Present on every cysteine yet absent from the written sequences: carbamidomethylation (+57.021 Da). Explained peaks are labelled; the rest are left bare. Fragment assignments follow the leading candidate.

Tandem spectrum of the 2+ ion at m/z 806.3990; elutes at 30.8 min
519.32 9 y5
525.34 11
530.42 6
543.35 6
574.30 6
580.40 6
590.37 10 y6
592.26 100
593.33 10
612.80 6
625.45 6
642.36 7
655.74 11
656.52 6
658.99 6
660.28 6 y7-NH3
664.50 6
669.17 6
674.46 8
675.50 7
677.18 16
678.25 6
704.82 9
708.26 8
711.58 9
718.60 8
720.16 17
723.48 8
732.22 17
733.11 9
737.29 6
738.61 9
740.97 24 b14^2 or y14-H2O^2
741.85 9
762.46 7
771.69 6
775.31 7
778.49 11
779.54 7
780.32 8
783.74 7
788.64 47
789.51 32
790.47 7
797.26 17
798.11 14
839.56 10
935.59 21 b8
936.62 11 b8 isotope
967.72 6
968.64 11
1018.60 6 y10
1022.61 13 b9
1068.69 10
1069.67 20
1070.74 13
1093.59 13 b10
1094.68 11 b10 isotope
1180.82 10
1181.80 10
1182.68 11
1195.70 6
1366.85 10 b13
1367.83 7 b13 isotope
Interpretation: LEHTINNLSASGENL (prob. 0.99)
Modified residues: none; Precursor mass error: -4.1 ppm; Backbone bonds with an ion: 5 of 14; From protein: Flagellin (hag, P02968); Location: 242-256; Precursor neutral mass: 1610.783 Da; Cleavage: one end was not made by the enzyme

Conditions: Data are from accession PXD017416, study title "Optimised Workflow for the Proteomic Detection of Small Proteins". The biological material was derived from Bacillus subtilis subsp. subtilis str. 168. Recorded for this sample: strain: 168 trp+; material: cells (intracellular proteins); extract: Arg-C digest; method: LTQ Orbitrap Elite, CID. The peptide ions were fragmented by CID. Low-resolution MS/MS; allow 0.5 m/z on fragment masses.